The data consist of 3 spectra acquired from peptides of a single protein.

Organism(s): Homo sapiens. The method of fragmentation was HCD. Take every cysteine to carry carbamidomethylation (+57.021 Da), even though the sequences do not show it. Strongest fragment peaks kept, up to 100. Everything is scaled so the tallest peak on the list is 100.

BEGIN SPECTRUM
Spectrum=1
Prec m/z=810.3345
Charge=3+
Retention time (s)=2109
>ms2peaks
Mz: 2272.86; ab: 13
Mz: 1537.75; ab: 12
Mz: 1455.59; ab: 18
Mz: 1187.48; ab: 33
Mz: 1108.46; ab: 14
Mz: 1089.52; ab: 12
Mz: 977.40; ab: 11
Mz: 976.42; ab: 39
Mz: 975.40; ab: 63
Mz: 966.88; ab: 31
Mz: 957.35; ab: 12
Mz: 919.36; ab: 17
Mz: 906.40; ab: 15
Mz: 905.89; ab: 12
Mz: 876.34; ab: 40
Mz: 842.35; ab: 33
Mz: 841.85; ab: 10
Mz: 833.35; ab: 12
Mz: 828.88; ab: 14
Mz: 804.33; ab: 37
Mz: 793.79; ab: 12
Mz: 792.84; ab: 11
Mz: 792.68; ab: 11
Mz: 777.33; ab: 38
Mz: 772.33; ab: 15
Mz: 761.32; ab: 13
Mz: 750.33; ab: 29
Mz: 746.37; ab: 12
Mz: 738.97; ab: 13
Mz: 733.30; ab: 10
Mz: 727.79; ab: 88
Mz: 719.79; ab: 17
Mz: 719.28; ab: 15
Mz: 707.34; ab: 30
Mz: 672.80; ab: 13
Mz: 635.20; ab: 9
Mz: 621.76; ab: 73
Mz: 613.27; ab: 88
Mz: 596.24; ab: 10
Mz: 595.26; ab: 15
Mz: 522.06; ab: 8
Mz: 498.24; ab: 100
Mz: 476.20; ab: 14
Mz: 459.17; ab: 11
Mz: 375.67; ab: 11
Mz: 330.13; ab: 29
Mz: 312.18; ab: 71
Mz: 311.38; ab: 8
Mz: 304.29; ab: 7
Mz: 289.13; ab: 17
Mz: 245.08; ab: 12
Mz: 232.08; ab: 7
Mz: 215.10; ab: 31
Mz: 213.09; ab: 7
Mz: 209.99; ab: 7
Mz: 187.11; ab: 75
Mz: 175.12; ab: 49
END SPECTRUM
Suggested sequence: DVDECKEVPDACFNHN(+0.98)GEHR, 0.99
Peak labels: y1 (175.12), y2 (312.18), y4 (498.24), y5 (613.27), y6 (750.33), y6++ (375.67), y10++ (621.76), y12++ (727.79), y13++ (777.33), y14++ (841.85), y15++ (905.89), y18+++ (738.97), b2 (215.10), b3 (330.13), b4 (459.17), b7 (876.34), b8 (975.40), b10 (1187.48), y5-H2O (595.26), y5-NH3 (596.24), y6-NH3 (733.30), y12-NH3++ (719.28), y14-NH3++ (833.35), y16-NH3++ (977.40), a2 (187.11), precursor-H2O+++ (804.33), PD internal (213.09), AC internal (232.08), DE internal (245.08), CK internal (289.13), y12-NH3++ 13C (719.79), y15++ 13C (906.40)

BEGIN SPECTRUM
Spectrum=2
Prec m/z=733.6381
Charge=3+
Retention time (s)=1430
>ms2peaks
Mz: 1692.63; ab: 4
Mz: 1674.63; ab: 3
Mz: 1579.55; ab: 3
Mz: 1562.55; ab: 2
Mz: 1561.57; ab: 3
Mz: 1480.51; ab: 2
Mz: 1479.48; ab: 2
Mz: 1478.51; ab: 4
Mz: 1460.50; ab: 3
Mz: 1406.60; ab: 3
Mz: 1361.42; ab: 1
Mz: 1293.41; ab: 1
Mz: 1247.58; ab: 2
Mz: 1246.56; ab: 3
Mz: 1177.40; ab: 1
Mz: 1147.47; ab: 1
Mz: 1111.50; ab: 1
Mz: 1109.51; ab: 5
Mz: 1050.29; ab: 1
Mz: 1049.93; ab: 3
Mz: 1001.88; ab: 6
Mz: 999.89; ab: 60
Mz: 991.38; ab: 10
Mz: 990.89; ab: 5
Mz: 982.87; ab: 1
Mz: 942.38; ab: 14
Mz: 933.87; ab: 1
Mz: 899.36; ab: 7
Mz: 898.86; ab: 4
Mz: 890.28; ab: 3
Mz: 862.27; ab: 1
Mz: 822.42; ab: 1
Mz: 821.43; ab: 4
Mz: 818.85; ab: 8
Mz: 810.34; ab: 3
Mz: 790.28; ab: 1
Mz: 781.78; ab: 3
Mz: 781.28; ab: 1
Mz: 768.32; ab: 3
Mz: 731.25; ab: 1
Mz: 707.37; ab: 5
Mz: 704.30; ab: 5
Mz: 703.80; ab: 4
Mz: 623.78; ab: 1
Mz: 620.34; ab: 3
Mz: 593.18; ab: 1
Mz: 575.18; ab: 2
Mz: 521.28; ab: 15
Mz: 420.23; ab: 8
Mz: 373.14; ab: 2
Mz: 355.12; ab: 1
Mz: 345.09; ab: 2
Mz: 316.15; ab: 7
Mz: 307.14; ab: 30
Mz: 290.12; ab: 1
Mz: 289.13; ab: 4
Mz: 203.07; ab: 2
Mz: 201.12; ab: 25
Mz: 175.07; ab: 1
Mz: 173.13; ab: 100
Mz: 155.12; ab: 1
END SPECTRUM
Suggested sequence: TVDSCTECHCQNSVTICK, 0.99
Peak labels: y2 (307.14), y3 (420.23), y4 (521.28), y5 (620.34), y6 (707.37), y9 (1109.51), y10 (1246.56), y10++ (623.78), y11 (1406.60), y11++ (703.80), y12++ (768.32), y13++ (818.85), y14++ (898.86), y15++ (942.38), y16++ (999.89), b2 (201.12), b3 (316.15), b13 (1579.55), b13++ (790.28), y2-H2O (289.13), y2-NH3 (290.12), y13-NH3++ (810.34), y15-NH3++ (933.87), y16-H2O++ (990.89), y16-NH3++ (991.38), b13-H2O++ (781.28), a2 (173.13), DS-CO internal (175.07), DS internal (203.07), y11++ 13C (704.30), y14++ 13C (899.36)

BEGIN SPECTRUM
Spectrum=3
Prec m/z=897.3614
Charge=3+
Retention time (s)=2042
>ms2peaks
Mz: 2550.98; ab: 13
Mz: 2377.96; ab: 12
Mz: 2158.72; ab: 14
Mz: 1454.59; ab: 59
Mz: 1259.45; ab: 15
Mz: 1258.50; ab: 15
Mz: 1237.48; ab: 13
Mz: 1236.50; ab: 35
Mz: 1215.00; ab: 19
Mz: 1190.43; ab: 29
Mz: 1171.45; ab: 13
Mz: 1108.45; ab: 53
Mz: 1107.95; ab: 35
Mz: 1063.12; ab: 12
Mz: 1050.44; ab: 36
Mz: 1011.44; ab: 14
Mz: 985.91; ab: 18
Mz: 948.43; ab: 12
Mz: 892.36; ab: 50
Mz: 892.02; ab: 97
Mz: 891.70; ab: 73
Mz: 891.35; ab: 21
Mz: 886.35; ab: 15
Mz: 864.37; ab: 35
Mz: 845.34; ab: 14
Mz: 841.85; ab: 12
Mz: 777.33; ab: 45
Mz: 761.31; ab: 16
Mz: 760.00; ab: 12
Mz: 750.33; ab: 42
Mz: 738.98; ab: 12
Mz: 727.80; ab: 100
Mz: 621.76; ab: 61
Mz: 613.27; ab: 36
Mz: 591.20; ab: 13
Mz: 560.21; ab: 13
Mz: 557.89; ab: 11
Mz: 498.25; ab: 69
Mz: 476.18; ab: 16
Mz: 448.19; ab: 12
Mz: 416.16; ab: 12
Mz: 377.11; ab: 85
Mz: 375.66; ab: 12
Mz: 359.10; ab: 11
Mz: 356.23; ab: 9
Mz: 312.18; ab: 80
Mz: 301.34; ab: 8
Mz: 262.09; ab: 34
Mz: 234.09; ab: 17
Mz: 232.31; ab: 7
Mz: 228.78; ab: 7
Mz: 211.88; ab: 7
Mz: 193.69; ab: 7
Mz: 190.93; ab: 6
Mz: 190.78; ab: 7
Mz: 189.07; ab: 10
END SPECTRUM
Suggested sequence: CTDVDECKEVPDACFNHN(+0.98)GEHR, 0.99
Peak labels: y2 (312.18), y4 (498.25), y5 (613.27), y6 (750.33), y6++ (375.66), y7 (864.37), y8 (1011.44), y9 (1171.45), y10++ (621.76), y12 (1454.59), y12++ (727.80), y13++ (777.33), y14++ (841.85), y16++ (985.91), y17++ (1050.44), y18++ (1107.95), y20++ (1215.00), b2 (262.09), b3 (377.11), b4 (476.18), b5 (591.20), b10 (1236.50), b3-H2O (359.10), b9-H2O++ (560.21), a2 (234.09), a4 (448.19), precursor-H2O+++ (891.35), precursor-NH3+++ (891.70), y18++ 13C (1108.45)

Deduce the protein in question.
Thrombospondin-1 (THBS1, P07996).

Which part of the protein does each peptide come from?
TVDSCTECHCQNSVTICK (332-349), CTDVDECKEVPDACFNHNGEHR (586-607), DVDECKEVPDACFNHNGEHR (588-607).

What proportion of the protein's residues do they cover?
3% of the protein: 40 of 1170 residues.